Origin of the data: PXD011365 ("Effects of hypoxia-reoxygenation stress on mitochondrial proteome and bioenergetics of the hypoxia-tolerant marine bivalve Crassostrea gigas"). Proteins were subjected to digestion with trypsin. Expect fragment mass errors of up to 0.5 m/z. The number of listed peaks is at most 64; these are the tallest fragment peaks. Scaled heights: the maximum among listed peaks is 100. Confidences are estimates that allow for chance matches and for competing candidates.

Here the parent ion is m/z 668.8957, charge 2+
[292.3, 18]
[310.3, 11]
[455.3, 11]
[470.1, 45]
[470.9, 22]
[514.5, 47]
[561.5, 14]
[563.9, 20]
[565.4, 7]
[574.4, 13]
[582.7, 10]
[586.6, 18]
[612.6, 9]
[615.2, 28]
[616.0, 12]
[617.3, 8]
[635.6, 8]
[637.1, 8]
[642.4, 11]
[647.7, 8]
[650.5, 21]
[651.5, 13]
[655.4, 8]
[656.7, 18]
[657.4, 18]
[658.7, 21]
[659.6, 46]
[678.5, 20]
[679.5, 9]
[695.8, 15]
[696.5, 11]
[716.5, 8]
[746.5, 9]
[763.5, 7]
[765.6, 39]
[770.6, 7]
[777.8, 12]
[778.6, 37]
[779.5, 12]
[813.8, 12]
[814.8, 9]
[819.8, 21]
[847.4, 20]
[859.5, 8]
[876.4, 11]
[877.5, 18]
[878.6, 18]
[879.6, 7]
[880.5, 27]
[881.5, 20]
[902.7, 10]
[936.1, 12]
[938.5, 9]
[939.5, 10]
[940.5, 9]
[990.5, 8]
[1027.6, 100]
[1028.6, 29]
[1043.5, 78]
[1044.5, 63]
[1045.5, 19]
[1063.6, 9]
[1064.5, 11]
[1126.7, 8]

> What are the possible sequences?
- LPVPALEQTLQK [very strong, 99%]

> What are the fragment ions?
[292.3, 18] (b3-H2O)
[310.3, 11] (b3)
[455.3, 11] (n/a)
[470.1, 45] (n/a)
[470.9, 22] (n/a)
[514.5, 47] (y9²⁺)
[561.5, 14] (n/a)
[563.9, 20] (y10²⁺)
[565.4, 7] (n/a)
[574.4, 13] (n/a)
[582.7, 10] (n/a)
[586.6, 18] (n/a)
[612.6, 9] (y11²⁺)
[615.2, 28] (n/a)
[616.0, 12] (n/a)
[617.3, 8] (n/a)
[635.6, 8] (n/a)
[637.1, 8] (n/a)
[642.4, 11] (n/a)
[647.7, 8] (n/a)
[650.5, 21] (n/a)
[651.5, 13] (n/a)
[655.4, 8] (n/a)
[656.7, 18] (n/a)
[657.4, 18] (n/a)
[658.7, 21] (n/a)
[659.6, 46] (prec-H2O²⁺)
[678.5, 20] (n/a)
[679.5, 9] (n/a)
[695.8, 15] (n/a)
[696.5, 11] (n/a)
[716.5, 8] (n/a)
[746.5, 9] (y6)
[763.5, 7] (n/a)
[765.6, 39] (n/a)
[770.6, 7] (n/a)
[777.8, 12] (n/a)
[778.6, 37] (n/a)
[779.5, 12] (n/a)
[813.8, 12] (n/a)
[814.8, 9] (n/a)
[819.8, 21] (n/a)
[847.4, 20] (n/a)
[859.5, 8] (y7)
[876.4, 11] (n/a)
[877.5, 18] (n/a)
[878.6, 18] (n/a)
[879.6, 7] (n/a)
[880.5, 27] (n/a)
[881.5, 20] (n/a)
[902.7, 10] (n/a)
[936.1, 12] (n/a)
[938.5, 9] (n/a)
[939.5, 10] (n/a)
[940.5, 9] (n/a)
[990.5, 8] (n/a)
[1027.6, 100] (y9)
[1028.6, 29] (y9 13C)
[1043.5, 78] (n/a)
[1044.5, 63] (n/a)
[1045.5, 19] (n/a)
[1063.6, 9] (n/a)
[1064.5, 11] (n/a)
[1126.7, 8] (y10)

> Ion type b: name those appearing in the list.
b3.

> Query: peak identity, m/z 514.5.
m/z 514.5 represents y9²⁺, namely the last 9 residues (PALEQTLQK), charge 2+.

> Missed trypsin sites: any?
No site was missed.